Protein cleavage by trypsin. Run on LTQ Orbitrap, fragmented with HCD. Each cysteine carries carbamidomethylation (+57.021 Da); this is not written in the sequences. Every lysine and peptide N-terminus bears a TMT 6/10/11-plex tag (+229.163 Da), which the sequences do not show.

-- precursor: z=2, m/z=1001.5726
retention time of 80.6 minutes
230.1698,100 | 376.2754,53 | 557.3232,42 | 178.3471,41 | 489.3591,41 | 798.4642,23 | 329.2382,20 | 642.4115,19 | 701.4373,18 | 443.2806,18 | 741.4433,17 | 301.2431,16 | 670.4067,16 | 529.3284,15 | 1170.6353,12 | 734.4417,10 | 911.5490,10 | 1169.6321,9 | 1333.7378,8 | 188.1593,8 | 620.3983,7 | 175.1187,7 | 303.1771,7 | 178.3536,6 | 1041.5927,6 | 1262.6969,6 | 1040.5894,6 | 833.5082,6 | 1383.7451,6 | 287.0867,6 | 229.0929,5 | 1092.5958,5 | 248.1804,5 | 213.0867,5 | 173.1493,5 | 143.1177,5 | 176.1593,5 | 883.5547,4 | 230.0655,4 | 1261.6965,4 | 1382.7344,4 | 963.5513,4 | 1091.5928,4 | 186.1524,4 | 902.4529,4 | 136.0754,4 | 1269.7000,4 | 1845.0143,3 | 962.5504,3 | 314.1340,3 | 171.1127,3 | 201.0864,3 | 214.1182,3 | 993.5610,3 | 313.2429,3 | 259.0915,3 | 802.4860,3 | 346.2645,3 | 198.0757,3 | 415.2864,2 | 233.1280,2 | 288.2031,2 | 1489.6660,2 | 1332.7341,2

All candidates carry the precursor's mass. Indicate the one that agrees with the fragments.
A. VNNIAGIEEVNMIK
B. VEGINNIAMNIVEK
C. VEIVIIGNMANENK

The answer is A, VNNIAGIEEVNMIK. Matches (b and y ions) = 19 for A, 4 for B and 3 for C.

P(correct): 99%
Peak identities: 143.12 (internal GI-28) | 171.11 (internal GI) | 214.12 (internal VN) | 229.09 (internal NN) | 230.17 (intact tag) | 259.09 (internal EE) | 301.24 (a1) | 329.24 (b1) | 376.28 (y1) | 415.29 (a2) | 443.28 (b2) | 489.36 (y2) | 529.33 (a3) | 557.32 (b3) | 620.40 (y3) | 642.41 (a4) | 670.41 (b4) | 734.44 (y4) | 741.44 (b5) | 798.46 (b6) | 833.51 (y5) | 883.55 (a7) | 911.55 (b7) | 962.55 (y6) | 963.55 (y6 isotope) | 1040.59 (b8) | 1041.59 (b8 isotope) | 1091.59 (y7) | 1169.63 (b9) | 1170.64 (b9 isotope) | 1261.70 (y9) | 1332.73 (y10) | 1382.73 (b11) | 1383.75 (b11 isotope)